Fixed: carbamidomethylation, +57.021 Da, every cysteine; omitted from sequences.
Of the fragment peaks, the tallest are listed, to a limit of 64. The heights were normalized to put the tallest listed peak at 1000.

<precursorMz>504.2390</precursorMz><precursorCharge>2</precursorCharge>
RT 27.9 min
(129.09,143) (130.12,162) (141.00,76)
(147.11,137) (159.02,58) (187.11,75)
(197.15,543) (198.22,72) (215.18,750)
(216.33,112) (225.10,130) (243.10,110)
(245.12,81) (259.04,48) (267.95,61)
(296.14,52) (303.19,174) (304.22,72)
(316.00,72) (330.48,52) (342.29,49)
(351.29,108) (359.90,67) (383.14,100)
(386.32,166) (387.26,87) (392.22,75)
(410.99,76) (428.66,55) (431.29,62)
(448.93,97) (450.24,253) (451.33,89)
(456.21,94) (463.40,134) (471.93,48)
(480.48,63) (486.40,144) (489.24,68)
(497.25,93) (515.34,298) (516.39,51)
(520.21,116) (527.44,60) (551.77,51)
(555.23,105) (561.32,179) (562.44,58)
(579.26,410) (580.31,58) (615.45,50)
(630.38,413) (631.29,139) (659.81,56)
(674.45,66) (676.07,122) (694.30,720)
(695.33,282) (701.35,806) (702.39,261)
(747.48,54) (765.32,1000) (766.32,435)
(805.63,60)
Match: ELADEM[Oxidation]GVK, probability 0.99
Modifications: oxidation on M6; Molecular formula: C41H70N10O17S; Theoretical neutral mass: 1006.4641 Da; Precursor mass error: -0.7 ppm; Cleavages seen: 6 of 8; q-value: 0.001; Observed mass: 1006.463 Da; Order taken from the database: E1-L2, G7-V8
Explained peaks:
- y1-H2O, 129.09
- y1-NH3, 130.12
- y1, 147.11
- a2, 215.18
- b2-H2O, 225.10
- b2, 243.10
- b3-H2O, 296.14
- y3, 303.19
- y7^2, 383.14
- y4, 450.24
- y4 isotope, 451.33
- y5, 579.26
- y5 isotope, 580.31
- y6, 694.30
- y6 isotope, 695.33
- y7, 765.32
- y7 isotope, 766.32

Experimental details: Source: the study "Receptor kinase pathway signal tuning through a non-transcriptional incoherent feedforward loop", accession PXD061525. Sample source (organism): Arabidopsis thaliana. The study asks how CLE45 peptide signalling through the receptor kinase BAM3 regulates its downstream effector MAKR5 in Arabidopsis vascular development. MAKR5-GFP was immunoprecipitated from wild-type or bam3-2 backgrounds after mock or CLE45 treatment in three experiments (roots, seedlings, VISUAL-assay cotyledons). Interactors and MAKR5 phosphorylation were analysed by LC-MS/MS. Recorded for this sample: treatment: CLE45 peptide; material: roots; dose: 20 nM; time: 3 h treatment; extract: anti-GFP immunoprecipitate, gel lane 15-250 kDa. The proteins were cleaved with trypsin. MS instrument: Orbitrap Fusion. Fragments were measured at unit resolution, so match them within 0.5 m/z.